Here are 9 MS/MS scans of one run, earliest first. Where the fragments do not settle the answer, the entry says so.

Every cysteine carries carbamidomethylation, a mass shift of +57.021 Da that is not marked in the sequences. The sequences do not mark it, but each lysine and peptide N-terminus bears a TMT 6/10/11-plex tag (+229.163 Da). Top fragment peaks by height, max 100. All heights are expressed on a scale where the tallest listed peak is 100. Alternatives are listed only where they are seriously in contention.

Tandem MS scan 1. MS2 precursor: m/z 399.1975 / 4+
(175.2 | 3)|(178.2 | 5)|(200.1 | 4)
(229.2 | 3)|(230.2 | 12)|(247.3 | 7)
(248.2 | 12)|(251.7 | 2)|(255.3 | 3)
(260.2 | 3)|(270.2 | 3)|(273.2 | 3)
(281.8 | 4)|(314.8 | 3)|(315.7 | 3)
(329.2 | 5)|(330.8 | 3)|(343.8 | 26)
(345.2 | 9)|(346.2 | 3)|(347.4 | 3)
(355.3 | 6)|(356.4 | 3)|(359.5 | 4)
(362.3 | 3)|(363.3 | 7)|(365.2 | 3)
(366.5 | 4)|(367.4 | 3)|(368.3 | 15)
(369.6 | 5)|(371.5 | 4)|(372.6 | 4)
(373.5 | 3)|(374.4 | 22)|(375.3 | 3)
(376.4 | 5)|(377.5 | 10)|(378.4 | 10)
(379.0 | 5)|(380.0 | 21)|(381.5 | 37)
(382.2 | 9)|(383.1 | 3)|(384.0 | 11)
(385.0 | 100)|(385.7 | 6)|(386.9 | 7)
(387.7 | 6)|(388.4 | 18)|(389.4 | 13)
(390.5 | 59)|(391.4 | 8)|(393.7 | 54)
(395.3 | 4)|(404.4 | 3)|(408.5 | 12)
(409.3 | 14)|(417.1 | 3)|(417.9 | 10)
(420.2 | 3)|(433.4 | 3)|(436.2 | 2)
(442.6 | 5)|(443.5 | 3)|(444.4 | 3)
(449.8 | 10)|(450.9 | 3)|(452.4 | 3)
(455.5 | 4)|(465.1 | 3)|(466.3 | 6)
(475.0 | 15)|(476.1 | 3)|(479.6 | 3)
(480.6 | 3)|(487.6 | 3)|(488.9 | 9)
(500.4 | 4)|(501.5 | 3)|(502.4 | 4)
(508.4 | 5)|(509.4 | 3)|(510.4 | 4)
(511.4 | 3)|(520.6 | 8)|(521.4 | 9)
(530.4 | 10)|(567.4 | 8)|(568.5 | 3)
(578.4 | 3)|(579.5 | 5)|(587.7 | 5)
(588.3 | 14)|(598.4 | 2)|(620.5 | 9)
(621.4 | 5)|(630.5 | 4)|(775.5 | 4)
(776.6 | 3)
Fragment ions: no assignments
Ranking: unidentified

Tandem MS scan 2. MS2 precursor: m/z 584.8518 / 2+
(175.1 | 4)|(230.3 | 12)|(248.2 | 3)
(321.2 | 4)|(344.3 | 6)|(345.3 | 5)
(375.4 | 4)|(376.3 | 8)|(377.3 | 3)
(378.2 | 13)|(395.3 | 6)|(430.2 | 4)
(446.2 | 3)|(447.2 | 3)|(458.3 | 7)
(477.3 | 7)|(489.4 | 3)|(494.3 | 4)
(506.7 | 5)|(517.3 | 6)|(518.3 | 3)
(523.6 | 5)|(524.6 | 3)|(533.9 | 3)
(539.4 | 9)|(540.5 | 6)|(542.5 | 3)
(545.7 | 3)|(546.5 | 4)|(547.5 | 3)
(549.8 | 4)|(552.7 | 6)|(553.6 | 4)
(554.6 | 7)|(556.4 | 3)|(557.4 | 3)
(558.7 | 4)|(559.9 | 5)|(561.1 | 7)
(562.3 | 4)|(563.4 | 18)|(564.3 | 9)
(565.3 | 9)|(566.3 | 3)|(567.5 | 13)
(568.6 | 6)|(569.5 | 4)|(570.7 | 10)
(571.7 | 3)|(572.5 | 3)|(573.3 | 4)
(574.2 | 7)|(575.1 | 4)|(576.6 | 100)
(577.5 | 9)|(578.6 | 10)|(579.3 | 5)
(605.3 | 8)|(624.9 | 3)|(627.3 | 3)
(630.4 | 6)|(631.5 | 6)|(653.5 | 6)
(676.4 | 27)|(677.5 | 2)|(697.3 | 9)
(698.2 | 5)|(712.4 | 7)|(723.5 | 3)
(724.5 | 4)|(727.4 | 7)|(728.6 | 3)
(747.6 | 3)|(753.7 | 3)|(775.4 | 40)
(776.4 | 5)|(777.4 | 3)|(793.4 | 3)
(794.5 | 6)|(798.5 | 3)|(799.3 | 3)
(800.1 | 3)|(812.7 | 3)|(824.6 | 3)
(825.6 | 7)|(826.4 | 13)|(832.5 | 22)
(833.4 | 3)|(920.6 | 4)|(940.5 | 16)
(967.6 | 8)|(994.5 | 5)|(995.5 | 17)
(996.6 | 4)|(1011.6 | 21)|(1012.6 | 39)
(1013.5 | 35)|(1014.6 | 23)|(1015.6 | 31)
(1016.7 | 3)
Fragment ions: no assignments
Ranking: unassigned

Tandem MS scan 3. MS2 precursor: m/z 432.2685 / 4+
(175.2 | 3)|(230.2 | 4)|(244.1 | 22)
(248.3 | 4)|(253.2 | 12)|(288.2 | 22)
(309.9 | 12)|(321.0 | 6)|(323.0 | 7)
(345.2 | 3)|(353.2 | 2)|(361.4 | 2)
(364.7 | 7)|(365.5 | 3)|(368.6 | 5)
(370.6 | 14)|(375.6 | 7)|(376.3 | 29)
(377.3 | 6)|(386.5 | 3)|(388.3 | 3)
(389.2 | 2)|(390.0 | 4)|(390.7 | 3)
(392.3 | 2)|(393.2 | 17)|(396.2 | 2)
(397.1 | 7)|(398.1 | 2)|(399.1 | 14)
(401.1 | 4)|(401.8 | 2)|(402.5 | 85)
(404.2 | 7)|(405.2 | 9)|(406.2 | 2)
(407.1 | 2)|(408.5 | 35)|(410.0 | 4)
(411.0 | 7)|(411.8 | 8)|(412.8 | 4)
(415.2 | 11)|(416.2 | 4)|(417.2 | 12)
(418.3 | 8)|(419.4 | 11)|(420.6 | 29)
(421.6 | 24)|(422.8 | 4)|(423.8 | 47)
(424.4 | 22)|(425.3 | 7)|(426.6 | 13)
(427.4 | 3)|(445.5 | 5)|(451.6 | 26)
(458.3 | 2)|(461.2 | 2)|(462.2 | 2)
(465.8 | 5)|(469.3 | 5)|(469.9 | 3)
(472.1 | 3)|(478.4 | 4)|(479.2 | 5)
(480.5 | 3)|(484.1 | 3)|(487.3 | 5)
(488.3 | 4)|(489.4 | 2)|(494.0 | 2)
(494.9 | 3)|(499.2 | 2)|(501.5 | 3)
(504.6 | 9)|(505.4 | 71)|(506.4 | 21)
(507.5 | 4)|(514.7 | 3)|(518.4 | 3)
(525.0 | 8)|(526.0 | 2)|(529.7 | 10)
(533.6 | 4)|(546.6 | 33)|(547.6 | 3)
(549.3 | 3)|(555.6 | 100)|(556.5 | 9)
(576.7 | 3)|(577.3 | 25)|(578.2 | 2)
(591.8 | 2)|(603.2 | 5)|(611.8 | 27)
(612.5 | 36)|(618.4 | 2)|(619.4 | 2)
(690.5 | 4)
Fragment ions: no assignments
Ranking: unidentified

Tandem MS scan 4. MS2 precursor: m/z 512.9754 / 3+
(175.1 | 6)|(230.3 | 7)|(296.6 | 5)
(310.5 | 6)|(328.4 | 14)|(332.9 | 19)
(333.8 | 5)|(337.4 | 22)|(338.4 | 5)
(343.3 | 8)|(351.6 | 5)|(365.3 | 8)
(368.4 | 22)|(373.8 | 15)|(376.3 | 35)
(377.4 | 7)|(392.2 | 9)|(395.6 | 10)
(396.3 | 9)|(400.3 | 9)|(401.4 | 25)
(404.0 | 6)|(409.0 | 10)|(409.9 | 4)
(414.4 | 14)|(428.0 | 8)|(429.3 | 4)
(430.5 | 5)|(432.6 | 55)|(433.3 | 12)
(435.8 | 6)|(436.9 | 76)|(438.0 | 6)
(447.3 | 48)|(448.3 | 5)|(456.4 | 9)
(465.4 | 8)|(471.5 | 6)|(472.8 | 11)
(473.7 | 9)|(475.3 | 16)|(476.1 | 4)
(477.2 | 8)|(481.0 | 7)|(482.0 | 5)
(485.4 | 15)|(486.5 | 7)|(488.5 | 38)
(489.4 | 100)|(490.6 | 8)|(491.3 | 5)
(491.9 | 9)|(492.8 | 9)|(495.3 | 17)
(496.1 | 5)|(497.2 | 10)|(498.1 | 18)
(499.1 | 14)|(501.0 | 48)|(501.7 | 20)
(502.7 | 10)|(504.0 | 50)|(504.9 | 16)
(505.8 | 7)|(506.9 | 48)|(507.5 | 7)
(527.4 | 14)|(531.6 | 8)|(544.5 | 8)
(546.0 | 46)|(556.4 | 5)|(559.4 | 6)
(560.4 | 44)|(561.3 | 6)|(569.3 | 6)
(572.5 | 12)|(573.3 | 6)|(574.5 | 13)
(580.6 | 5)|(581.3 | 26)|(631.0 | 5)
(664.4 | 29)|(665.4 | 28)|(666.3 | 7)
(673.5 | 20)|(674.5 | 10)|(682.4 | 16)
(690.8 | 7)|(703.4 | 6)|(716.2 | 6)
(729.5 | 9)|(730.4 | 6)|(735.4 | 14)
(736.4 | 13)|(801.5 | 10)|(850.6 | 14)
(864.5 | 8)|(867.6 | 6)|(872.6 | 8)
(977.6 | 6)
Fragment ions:
- y(1), 376.3
- y(1) isotope, 377.4
- y(2)-H2O, 429.3
- y(6)++, 432.6
- y(2), 447.3
- y(2) isotope, 448.3
- b(6)++, 489.4
- b(7)++, 546.0
- y(3), 560.4
- y(3) isotope, 561.3
- b(8)-H2O++, 572.5
- y(8)++, 574.5
- b(8)++, 581.3
- b(6), 977.6
Ranking:
- CRQFGVIAK	50%

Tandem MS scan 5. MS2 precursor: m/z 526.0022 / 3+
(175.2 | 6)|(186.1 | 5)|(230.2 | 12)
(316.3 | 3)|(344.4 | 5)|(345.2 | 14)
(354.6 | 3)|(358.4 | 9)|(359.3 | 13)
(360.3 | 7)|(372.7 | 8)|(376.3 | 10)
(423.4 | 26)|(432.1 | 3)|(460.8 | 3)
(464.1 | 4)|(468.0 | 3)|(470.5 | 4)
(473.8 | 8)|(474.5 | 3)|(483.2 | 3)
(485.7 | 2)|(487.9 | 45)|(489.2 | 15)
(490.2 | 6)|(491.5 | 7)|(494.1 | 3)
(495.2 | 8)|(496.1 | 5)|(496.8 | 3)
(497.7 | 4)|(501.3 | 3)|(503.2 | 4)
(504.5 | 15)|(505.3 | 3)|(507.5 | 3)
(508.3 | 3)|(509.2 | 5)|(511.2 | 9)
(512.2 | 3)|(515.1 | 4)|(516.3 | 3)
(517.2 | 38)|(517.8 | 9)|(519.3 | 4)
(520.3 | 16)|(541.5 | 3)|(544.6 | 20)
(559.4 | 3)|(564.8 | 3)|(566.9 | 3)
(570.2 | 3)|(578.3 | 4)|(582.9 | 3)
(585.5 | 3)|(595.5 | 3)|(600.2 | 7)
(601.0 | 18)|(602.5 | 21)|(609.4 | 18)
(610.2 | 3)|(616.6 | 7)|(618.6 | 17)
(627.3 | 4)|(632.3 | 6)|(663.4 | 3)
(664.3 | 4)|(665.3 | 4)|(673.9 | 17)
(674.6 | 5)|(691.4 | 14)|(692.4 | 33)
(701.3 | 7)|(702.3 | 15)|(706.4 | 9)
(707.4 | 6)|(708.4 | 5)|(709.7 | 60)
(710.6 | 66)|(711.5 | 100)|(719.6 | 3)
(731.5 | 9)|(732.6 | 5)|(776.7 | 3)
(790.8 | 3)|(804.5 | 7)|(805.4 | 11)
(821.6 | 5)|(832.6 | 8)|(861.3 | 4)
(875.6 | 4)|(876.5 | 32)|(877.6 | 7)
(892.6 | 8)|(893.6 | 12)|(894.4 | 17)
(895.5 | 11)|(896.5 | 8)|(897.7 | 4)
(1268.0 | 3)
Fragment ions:
- b(1) or y(1)-NH3, 359.3
- y(1), 376.3
- b(3)++, 423.4
- y(2), 489.2
- y(2) isotope, 490.2
- precursor-H2O+++, 520.3
- b(5)++, 544.6
- b(6)++, 601.0
- y(6)++, 609.4
- y(3), 618.6
- y(4), 731.5
- y(4) isotope, 732.6
Ranking:
- EEKIELK	80%

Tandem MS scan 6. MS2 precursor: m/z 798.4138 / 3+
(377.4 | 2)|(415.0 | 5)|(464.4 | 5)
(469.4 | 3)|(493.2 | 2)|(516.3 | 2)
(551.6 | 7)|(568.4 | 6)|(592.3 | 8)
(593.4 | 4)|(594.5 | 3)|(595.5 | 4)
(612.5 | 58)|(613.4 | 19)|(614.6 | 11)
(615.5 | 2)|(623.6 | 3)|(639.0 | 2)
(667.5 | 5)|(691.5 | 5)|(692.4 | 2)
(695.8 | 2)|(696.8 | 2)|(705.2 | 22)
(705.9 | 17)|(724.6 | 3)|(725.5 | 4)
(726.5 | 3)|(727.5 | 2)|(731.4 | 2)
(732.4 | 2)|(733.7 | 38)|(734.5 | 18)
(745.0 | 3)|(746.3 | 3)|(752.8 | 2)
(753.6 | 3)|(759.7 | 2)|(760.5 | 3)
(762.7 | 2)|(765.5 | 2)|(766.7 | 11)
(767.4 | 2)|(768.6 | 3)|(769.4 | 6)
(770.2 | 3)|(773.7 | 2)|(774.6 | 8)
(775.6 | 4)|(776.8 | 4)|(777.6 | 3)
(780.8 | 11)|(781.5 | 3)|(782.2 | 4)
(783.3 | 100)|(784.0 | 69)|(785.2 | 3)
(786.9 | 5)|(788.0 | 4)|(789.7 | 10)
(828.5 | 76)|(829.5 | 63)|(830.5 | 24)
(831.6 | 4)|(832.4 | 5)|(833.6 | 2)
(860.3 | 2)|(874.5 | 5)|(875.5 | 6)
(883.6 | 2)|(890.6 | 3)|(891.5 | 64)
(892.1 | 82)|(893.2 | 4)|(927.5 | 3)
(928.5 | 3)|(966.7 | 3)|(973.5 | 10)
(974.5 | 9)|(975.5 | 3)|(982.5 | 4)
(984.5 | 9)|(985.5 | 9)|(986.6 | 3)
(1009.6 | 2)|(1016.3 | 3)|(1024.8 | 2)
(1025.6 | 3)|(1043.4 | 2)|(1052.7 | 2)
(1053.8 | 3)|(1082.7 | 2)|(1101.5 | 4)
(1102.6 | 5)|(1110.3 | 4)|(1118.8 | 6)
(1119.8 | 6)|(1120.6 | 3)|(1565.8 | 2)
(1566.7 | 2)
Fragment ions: no assignments
Ranking: unidentified

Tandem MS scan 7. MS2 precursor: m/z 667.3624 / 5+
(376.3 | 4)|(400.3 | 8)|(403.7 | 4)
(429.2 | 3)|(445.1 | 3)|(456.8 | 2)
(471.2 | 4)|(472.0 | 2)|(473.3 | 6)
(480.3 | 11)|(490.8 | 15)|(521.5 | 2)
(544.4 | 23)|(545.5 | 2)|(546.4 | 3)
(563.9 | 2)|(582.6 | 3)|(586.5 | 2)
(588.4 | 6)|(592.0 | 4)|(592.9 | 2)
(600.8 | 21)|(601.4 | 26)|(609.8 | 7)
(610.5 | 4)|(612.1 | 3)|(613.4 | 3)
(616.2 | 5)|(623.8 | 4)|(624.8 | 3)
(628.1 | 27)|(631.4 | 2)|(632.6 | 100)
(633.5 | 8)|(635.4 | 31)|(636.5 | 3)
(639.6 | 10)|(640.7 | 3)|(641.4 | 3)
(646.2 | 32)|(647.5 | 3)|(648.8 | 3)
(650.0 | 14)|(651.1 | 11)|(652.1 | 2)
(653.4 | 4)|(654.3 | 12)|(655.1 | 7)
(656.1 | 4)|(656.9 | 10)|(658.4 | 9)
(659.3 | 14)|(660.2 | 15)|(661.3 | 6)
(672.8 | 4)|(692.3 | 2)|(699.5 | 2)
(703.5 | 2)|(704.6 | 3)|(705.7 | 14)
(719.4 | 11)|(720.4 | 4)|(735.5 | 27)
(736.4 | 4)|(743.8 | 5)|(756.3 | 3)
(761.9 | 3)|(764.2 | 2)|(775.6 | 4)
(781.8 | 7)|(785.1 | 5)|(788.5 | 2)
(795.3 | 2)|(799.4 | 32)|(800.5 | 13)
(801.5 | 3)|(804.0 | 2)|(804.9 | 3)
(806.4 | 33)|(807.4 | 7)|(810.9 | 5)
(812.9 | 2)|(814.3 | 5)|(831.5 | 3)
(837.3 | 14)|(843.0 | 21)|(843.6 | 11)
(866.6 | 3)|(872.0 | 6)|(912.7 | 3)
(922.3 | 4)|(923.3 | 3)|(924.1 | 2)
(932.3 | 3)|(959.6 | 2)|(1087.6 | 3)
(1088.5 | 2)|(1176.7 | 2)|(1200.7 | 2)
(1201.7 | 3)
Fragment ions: no assignments
Ranking: no peptide assigned

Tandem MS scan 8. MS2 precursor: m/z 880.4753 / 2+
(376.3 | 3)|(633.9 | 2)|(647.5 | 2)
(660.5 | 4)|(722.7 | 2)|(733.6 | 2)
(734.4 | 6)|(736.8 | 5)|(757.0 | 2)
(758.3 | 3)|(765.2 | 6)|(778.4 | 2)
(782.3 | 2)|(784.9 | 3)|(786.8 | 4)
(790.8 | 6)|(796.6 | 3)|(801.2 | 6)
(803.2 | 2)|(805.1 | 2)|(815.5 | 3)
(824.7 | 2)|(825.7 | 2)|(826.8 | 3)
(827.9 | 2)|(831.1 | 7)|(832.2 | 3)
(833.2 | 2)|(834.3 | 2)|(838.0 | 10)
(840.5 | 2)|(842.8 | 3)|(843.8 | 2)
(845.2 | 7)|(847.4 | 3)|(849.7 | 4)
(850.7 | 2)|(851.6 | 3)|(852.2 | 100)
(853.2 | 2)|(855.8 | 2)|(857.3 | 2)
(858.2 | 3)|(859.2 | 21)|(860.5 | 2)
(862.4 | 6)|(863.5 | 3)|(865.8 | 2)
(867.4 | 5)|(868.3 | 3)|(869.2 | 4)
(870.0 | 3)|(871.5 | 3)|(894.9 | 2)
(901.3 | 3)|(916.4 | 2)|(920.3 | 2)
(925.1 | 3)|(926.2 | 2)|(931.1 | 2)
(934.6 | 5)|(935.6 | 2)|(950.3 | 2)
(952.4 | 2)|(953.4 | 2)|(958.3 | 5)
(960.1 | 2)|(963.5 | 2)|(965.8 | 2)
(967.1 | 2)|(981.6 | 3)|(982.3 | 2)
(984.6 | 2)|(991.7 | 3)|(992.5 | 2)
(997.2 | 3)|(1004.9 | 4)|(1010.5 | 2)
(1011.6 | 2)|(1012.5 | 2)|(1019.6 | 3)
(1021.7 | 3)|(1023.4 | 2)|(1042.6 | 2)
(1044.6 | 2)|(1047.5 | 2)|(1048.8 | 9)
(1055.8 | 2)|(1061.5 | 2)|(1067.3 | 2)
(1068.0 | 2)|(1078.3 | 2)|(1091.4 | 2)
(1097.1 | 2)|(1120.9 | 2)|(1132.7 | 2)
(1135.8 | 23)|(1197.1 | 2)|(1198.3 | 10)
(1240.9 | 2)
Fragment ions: no assignments
Ranking: none found

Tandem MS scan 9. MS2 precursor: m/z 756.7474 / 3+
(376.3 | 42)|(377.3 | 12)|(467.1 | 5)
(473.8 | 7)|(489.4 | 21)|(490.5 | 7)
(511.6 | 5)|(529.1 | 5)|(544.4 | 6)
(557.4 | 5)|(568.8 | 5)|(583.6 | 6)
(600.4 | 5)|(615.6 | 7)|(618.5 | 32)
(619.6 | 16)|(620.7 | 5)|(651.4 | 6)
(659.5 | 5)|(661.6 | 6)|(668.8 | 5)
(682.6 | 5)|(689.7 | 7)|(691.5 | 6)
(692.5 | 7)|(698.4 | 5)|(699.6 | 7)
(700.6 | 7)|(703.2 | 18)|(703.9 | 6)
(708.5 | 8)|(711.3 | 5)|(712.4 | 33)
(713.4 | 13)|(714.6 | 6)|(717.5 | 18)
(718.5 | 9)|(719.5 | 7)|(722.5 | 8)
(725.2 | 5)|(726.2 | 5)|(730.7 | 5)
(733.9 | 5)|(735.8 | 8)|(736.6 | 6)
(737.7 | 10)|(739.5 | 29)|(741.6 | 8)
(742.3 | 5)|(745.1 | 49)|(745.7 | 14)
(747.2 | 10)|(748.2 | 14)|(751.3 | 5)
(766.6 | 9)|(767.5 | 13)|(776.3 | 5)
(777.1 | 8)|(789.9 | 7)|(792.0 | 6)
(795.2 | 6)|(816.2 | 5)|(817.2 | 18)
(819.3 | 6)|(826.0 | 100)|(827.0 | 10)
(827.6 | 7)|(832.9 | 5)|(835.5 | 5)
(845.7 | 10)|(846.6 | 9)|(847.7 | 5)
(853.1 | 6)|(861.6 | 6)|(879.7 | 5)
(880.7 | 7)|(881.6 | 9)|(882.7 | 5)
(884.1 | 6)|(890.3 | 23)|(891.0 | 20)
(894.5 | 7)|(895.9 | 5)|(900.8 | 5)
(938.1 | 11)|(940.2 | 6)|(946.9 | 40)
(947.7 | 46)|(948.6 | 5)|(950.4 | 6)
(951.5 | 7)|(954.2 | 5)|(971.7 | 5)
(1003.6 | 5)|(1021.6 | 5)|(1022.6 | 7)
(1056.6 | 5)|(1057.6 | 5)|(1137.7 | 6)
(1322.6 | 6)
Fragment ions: no assignments
Ranking: unassigned

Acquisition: The sample was prepared from Homo sapiens. Proteins were subjected to digestion with trypsin. Spectra were acquired by CID fragmentation; the instrument was Orbitrap Fusion Lumos. Fragment tolerance: 0.5 m/z.